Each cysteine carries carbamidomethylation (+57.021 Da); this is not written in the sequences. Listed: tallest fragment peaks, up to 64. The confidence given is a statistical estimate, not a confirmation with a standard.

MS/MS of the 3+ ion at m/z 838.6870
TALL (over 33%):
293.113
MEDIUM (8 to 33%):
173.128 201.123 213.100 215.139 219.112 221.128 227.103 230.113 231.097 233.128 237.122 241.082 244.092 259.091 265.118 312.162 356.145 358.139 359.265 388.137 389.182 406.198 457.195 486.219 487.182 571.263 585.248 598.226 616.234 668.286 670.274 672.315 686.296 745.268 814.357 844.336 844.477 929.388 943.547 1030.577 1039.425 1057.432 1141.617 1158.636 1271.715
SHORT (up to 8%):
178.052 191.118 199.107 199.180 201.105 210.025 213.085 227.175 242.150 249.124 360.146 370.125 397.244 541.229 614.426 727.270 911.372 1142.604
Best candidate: PEETQTQDQPMEEEEVETFAF (confidence 90%)
Mods: none | Chemical formula: C107H156N24O44S | Theoretical neutral mass: 2513.0428 Da | Precursor mass error: -1.4 ppm | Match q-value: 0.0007 | Measured neutral mass: 2513.039 Da | Termini: one end was not made by the enzyme
Fragment annotation: int PMEEEE (745.268); y2 (237.122); b5 (585.248); b9 (1057.432); b3 (356.145); int PMEE (487.182); b6-H2O (668.286); b9-H2O (1039.425); b8 (929.388); b2 (227.103); b4 (457.195); b7 (814.357); b6 (686.296); int EEE (388.137); y2-H2O (219.112); b8-H2O (911.372); a2 (199.107); int EEE-H2O (370.125)

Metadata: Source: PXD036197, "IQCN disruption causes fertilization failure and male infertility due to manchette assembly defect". The sample was prepared from Mus musculus. Experimental condition: strain: C57BL/6J; material: testis; time: 8 weeks of age; extract: calmodulin immunoprecipitation eluate. Peptides were produced with trypsin as the protease. Note that the instrument was Q Exactive HF. Charge deconvolution was applied to those fragments whose charge was readable.